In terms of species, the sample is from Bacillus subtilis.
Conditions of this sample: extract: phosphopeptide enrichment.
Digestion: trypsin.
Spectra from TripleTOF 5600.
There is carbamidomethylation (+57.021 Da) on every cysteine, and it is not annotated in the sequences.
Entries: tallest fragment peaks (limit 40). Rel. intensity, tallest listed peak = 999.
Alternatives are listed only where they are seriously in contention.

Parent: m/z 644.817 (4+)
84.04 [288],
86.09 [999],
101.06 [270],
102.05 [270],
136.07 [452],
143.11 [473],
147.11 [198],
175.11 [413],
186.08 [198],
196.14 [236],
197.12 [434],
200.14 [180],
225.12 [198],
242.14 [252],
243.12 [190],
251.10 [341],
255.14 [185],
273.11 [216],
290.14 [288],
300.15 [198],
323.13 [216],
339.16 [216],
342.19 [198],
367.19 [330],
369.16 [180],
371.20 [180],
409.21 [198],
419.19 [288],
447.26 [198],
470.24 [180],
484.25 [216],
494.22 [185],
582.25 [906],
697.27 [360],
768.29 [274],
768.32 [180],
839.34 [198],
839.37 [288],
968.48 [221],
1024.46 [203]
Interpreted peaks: b4 371.20; y3 419.19; y4 582.25; y5 697.27; y6 768.32; y7 839.34
Suggested sequence: GLEAASAQLEVIQIEGQAADYEDR
Est. probability: 90%
Mods: none
Formula: C109H174N30O42
Theoretical neutral mass: 2575.2402 Da
Intensity explained: 18%
Residues the ladder does not order: G1-A4, A5-Q17, E22-R24